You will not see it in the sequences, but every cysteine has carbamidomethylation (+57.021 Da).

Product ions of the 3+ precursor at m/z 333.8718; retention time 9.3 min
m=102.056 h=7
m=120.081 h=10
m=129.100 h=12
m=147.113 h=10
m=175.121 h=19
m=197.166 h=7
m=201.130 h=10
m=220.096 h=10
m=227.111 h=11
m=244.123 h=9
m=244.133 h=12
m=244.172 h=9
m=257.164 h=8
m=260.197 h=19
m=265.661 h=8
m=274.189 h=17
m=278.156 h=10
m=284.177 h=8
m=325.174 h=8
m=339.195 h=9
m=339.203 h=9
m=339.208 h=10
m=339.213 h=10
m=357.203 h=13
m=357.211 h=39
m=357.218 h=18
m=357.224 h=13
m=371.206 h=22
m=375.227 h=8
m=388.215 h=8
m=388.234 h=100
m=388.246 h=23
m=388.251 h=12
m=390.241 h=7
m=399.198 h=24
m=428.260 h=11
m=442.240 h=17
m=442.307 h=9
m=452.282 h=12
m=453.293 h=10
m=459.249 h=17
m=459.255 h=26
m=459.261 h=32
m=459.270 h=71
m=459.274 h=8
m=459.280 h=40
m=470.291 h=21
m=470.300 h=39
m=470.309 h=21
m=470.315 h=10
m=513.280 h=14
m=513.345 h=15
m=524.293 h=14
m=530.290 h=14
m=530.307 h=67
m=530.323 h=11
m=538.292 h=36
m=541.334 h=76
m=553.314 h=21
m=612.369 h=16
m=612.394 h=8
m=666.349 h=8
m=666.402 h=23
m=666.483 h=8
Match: KDLLAANVR (confidence 0.99)
PTMs: none
Intensity explained: 47%
Protein's organism: Strongyloides stercoralis
Residues whose order the peaks leave open: K1-D2
Assigned peaks: {"175.121": "y1", "244.133": "b2", "257.164": "y2-NH3", "265.661": "y5^2", "274.189": "y2", "339.203": "b3-H2O", "357.211": "b3", "371.206": "y3-NH3", "388.234": "y3", "442.240": "y4-NH3", "442.307": "a4", "452.282": "b4-H2O", "459.270": "y4", "470.300": "b4", "513.280": "y5-NH3", "513.345": "a5", "530.307": "y5", "541.334": "b5", "612.369": "b6"}

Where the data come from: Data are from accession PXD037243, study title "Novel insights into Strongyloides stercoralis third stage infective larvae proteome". The analysed material came from Strongyloides stercoralis. The protein sample was treated with trypsin for digestion. Analysis was carried out on TripleTOF 5600.